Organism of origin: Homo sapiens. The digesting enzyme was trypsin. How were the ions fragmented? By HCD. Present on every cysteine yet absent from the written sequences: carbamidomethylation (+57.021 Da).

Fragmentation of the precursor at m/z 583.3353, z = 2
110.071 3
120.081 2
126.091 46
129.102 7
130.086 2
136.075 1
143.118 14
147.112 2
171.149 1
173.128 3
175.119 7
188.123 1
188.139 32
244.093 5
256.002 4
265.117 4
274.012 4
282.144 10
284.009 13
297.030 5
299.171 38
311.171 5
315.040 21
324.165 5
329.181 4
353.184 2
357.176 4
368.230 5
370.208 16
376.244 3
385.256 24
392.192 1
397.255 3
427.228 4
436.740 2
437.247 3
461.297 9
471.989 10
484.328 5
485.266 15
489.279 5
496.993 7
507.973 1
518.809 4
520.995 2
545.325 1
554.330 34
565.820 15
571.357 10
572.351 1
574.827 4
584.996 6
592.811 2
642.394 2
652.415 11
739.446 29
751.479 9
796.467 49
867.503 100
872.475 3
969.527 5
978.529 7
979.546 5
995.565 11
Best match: (+42.01)-KQAGPASVPLR (confidence 70%); or K(+42.01)QAGPASVPLR (confidence 15%)
Too few site-determining ions to place the modification firmly.
Protein: Protein disulfide-isomerase A3 (PDIA3, P30101) | Species: Homo sapiens | Precursor neutral mass: 1164.656 Da
Identified fragments (first sequence): 175.119: y1, 385.256: y3, 484.328: y4, 571.357: y5, 642.394: y6, 739.446: y7, 796.467: y8, 867.503: y9, 995.565: y10, 299.171: b2, 370.208: b3, 427.228: b4, 368.230: y3-NH3, 554.330: y5-NH3, 978.529: y10-NH3, 489.279: y10-H2O++, 282.144: b2-NH3, 353.184: b3-NH3, 143.118: a1, 574.827: precursor-NH3++